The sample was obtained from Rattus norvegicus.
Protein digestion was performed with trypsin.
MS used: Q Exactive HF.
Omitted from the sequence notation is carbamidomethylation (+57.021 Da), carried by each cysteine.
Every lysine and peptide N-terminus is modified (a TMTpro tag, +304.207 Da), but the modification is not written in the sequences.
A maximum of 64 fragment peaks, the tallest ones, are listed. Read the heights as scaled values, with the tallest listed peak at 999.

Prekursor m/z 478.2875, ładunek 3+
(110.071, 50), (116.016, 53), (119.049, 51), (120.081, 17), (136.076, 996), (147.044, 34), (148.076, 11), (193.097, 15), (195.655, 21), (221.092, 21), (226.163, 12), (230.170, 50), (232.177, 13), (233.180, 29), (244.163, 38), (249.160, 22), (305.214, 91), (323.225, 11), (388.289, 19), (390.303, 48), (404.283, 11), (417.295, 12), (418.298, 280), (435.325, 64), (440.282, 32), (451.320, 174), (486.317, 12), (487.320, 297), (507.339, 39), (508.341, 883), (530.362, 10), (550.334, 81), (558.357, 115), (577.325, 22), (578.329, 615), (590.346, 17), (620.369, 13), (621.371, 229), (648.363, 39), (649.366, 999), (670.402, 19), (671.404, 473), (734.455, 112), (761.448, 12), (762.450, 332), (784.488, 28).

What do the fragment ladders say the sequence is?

The neutral mass is 1431.841 Da for the 3+ precursor at m/z 478.2875.

y series, C-terminal residue first, counted from water plus a proton (19.018):
y1 451.320: +432.302 = K(+304.21)
y2 508.341: +57.021 = G
y3 671.404: +163.063 = Y
y4 784.488: +113.084 = L/I
Interval from the last y ion to the full peptide (MH+): 648.36 = an unread stretch

For the b series, read from the N-terminus and start from a proton (1.007):
b1 418.298: +417.291 = L/I with the terminal +304.21
b2 578.329: +160.031 = C(+57.02)
b3 649.366: +71.037 = A
b4 762.450: +113.084 = L/I
Step from the last b ion to MH+ less water: 652.39 = an unread stretch

The peptide in the match is LCALYGK, at 1431.841 Da by calculation. The steps do not tell L from I, so the letters chosen there are not shown by the ladders.

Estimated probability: 0.99
Fragment ions: 136.076 [imm. Y]; 193.097 [internal YG-CO]; 221.092 [internal YG]; 226.163 [y1++]; 305.214 [intact tag]; 390.303 [a1+]; 418.298 [b1+]; 451.320 [y1+]; 508.341 [y2+]; 550.334 [a2+]; 578.329 [b2+]; 621.371 [a3+]; 649.366 [b3+]; 671.404 [y3+]; 734.455 [a4+]; 762.450 [b4+]; 784.488 [y4+]